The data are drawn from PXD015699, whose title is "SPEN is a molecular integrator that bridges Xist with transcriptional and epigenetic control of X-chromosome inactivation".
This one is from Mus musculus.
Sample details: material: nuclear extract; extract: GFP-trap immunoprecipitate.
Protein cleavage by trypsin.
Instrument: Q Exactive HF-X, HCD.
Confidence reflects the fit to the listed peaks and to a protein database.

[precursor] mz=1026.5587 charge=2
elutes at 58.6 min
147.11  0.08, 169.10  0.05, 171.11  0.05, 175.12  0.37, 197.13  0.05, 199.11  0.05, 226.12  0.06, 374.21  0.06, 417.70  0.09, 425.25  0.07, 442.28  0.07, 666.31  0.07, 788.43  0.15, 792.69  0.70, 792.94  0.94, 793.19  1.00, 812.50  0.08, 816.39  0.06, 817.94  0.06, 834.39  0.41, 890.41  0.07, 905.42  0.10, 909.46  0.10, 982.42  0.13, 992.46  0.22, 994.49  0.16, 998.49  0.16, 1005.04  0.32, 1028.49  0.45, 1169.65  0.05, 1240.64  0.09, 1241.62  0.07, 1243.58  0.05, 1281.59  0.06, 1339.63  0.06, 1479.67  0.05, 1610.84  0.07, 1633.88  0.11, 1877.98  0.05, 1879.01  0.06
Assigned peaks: y1+ (175.12); b10+ (998.49); y15-NH3+ (1633.88); b12+ (1240.64); y8+ (812.50); b16+ (1610.84); y4-NH3+ (425.25); y4+ (442.28); b19+ (1877.98); y11+ (1169.65)
Assignment: ASATAPEVRDLEVVATPVAR
How sure: 0.90
Modified residues: none; Chemical formula: C88H150N26O30; Precursor error: +0.8 ppm; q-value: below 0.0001; Protein match: Large ribosomal subunit protein mL65 (Mrps30, Q9D0G0); Protein positions: 24-43; Observed mass: 2051.103 Da; Stretches of unproven order: A1-R9, L11-E12, V13-T16, P17-A19